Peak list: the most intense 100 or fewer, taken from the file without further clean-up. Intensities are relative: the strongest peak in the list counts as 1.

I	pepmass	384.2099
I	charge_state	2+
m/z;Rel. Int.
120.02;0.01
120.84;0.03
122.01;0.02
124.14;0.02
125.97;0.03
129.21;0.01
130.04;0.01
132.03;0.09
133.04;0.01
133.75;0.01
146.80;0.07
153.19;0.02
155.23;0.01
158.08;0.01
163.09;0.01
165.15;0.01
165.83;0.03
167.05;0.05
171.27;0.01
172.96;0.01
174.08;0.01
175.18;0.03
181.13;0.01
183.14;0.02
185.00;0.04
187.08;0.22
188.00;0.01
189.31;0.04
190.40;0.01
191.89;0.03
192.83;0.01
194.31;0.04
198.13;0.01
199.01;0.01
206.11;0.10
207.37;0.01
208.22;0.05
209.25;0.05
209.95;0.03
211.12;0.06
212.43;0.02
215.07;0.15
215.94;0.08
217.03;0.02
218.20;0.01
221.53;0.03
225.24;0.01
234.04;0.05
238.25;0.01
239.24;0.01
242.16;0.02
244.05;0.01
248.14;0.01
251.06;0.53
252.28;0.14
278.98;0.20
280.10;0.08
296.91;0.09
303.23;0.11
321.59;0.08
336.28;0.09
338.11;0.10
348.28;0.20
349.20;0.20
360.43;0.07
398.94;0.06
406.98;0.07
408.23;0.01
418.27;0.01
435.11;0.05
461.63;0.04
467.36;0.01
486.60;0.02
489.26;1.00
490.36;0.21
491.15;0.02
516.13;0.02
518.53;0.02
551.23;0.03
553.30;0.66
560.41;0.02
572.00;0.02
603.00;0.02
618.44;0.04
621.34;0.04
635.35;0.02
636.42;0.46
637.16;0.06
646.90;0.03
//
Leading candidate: MFGVVSK [probable, 95%]
Precursor mass error: +0.7 ppm | Matched intensity: 40% | Protein match: Transcriptional regulator MtlR (mtlR, P96574) | Protein positions: 192-198 | Species: Bacillus subtilis | Observed mass: 766.405 Da
Fragment matches:
- 489.26: y5
- 251.06: a2
- 636.42: y6
- 490.36: y5 13C
- 278.98: b2
- 336.28: b3
- 234.04: y2
- 435.11: b4
- 621.34: b6

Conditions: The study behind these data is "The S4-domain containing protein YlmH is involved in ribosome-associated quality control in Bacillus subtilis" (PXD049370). Taxonomy: Bacillus subtilis subsp. subtilis str. 168. The proteins underwent trypsin digestion. Acquired on Q Exactive Plus. The fragment scans are low resolution (about ±0.5 m/z).